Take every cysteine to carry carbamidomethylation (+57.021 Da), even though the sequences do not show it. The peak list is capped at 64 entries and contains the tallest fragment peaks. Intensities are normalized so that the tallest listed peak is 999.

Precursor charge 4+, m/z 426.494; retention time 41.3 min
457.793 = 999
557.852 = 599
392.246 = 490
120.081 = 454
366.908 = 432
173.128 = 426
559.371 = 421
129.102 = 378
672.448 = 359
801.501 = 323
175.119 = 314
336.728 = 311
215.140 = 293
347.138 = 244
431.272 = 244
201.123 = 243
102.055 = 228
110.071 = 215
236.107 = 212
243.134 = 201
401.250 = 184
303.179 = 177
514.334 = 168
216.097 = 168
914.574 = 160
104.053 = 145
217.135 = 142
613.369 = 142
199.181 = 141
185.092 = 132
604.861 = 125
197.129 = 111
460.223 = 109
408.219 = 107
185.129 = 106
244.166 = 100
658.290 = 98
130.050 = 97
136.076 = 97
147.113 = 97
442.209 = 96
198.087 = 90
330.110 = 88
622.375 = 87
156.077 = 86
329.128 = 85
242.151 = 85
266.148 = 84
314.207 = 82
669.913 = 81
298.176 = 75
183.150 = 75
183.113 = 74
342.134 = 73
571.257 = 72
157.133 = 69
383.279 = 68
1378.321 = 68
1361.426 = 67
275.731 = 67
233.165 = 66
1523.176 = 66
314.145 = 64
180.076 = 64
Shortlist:
  QSMLESLLEIKKQR - 99%
Chemical formula: C73H131N21O23S
Bond coverage: 12 of 13
Stretches of unproven order: Q1-S2
Peak labels:
457.793 = 999 y7++
557.852 = 599 y9++
392.246 = 490 y6-H2O++
120.081 = 454 unassigned
366.908 = 432 unassigned
173.128 = 426 internal SL-CO
559.371 = 421 y4
129.102 = 378 unassigned
672.448 = 359 y5
801.501 = 323 y6
175.119 = 314 y1
336.728 = 311 y5++
215.140 = 293 internal LE-CO
347.138 = 244 b3
431.272 = 244 y3
201.123 = 243 internal SL
102.055 = 228 E immonium
110.071 = 215 unassigned
236.107 = 212 unassigned
243.134 = 201 internal LE
401.250 = 184 y6++
303.179 = 177 y2
514.334 = 168 y8++
216.097 = 168 b2
914.574 = 160 y7
104.053 = 145 M immonium
217.135 = 142 unassigned
613.369 = 142 y10-H2O++
199.181 = 141 unassigned
185.092 = 132 unassigned
604.861 = 125 unassigned
197.129 = 111 unassigned
460.223 = 109 b4
408.219 = 107 unassigned
185.129 = 106 unassigned
244.166 = 100 unassigned
658.290 = 98 b6-H2O
130.050 = 97 unassigned
136.076 = 97 unassigned
147.113 = 97 unassigned
442.209 = 96 b4-H2O
198.087 = 90 b2-H2O
330.110 = 88 b3-NH3
622.375 = 87 y10++
156.077 = 86 unassigned
329.128 = 85 b3-H2O
242.151 = 85 unassigned
266.148 = 84 unassigned
314.207 = 82 internal SLL
669.913 = 81 y11-H2O++
298.176 = 75 unassigned
183.150 = 75 unassigned
183.113 = 74 internal SL-H2O
342.134 = 73 unassigned
571.257 = 72 b5-H2O
157.133 = 69 unassigned
383.279 = 68 unassigned
1378.321 = 68 unassigned
1361.426 = 67 unassigned
275.731 = 67 unassigned
233.165 = 66 unassigned
1523.176 = 66 unassigned
314.145 = 64 unassigned
180.076 = 64 unassigned

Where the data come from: The sample: run type: standard. The fragmentation method was HCD. Material: synthetic peptides.